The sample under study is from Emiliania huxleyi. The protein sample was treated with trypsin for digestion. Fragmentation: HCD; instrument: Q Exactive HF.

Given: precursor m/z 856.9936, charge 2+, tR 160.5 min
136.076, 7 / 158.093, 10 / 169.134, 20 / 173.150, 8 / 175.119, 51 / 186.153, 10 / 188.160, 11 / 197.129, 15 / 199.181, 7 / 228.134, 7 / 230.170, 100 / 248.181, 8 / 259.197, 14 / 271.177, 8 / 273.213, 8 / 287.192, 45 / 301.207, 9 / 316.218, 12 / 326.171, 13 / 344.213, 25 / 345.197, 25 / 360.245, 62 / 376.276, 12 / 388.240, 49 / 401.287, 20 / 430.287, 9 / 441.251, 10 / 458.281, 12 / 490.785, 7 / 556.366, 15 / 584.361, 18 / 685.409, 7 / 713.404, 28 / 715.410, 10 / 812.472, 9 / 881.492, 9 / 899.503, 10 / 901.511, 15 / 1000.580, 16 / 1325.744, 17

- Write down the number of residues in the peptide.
  It has 15 residues.

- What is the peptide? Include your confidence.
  {"(tmt)-GTPVEVSVGGAELLR": "99%"}

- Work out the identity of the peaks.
  y1-NH3 158.093, internal PV-CO 169.134, y1 175.119, internal PV 197.129, intact tag 230.170, a1 259.197, y2-NH3 271.177, b1 287.192, internal PVE 326.171, a2 360.245, b2 388.240, y3 401.287, a4 556.366, b4 584.361, a5 685.409, b5 713.404, y7 715.410, b6 812.472, b7-H2O 881.492, b7 899.503, y9 901.511, y10 1000.580, y13 1325.744

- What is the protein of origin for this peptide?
  Uncharacterized protein (EMIHUDRAFT_456050, R1F113), residues 64 to 78.

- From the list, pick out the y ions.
  y1, y3, y7, y9, y10 and y13.

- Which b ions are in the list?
  b1, b2, b4, b5, b6 and b7.

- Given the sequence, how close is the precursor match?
  Taking 856.9908 as the calculated m/z, the error equals +3.2 ppm.